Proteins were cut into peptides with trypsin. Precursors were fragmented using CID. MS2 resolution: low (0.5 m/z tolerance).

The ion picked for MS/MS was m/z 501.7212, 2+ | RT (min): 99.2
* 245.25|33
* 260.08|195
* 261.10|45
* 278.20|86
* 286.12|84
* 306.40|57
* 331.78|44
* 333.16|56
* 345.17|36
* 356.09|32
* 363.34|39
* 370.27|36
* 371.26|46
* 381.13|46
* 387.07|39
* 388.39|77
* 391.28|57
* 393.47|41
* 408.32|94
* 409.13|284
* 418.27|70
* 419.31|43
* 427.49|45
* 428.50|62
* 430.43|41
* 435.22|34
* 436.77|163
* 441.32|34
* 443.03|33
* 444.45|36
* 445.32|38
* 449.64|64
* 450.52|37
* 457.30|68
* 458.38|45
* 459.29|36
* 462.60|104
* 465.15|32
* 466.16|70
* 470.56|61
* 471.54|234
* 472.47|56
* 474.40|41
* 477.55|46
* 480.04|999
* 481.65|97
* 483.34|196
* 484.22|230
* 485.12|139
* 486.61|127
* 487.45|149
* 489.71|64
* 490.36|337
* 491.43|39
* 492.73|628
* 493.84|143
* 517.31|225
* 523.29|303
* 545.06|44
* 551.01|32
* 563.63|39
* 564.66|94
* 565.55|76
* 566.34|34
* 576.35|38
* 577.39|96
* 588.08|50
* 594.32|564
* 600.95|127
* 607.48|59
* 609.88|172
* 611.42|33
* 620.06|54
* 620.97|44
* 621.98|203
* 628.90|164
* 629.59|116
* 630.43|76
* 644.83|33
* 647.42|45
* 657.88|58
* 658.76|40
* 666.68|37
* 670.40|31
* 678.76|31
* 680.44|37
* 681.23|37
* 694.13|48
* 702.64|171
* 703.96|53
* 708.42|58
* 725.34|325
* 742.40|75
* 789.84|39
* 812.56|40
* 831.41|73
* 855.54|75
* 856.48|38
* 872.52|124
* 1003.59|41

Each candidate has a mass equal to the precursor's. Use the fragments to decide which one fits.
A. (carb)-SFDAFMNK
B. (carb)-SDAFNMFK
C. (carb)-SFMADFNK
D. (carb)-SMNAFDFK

C fits best.

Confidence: 90%
Peak identities: {"b4+": 480.04, "prec-H2O++": 492.73, "y5+": 594.32, "y6+": 725.34, "y4+": 523.29, "b3+": 409.13, "b2-H2O+": 260.08, "y7++": 436.77, "y7+": 872.52, "y3+": 408.32, "b2+": 278.20, "a3+": 381.13, "y5-H2O+": 576.35}